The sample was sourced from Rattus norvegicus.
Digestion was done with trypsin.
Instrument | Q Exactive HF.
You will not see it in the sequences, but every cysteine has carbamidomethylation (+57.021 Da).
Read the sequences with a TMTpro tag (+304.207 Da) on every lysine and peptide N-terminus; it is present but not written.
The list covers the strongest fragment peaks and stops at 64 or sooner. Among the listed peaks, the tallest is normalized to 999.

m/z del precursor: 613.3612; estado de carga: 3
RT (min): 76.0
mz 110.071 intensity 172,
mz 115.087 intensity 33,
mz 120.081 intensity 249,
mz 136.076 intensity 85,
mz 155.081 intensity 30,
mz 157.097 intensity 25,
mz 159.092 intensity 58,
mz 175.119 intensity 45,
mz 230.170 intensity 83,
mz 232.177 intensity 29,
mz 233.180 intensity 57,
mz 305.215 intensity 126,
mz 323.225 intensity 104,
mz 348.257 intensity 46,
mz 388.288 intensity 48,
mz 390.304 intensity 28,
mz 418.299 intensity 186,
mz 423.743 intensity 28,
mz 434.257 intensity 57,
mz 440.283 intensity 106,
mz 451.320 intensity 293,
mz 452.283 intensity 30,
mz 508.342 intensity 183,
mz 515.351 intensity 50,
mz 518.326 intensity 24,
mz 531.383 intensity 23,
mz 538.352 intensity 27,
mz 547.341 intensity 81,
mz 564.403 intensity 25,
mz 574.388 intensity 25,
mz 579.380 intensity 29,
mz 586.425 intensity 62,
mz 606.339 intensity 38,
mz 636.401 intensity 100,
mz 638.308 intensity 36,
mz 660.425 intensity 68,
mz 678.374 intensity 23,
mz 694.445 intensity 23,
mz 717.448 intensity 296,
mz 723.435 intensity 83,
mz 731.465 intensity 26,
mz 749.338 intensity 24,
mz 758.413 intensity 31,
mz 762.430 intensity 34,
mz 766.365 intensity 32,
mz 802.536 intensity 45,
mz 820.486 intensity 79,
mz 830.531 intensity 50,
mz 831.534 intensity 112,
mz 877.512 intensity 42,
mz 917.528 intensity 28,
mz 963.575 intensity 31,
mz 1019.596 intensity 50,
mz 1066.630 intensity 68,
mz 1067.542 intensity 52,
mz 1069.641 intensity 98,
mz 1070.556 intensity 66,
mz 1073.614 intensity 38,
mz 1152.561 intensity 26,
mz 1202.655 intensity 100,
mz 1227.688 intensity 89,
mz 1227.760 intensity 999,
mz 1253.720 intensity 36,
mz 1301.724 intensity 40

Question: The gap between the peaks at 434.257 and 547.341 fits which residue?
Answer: The match is leucine or isoleucine (L/I): gap 113.084, residue mass 113.084.

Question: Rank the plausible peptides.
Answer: ELIGIMGPSGAGK (0.99)

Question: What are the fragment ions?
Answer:
tag ion	305.215
b1	434.257
y1	451.320
y2	508.342
b2	547.341
y3	579.380
y4	636.401
b3	660.425
b4	717.448
y5	723.435
a5	802.536
y6	820.486
b5	830.531
y7	877.512

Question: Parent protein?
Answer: ATP-binding cassette subfamily G member 4 (Abcg4, D3ZCM3), residues 96 to 108.

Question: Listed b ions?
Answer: b1, b2, b3, b4 and b5.

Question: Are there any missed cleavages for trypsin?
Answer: None present.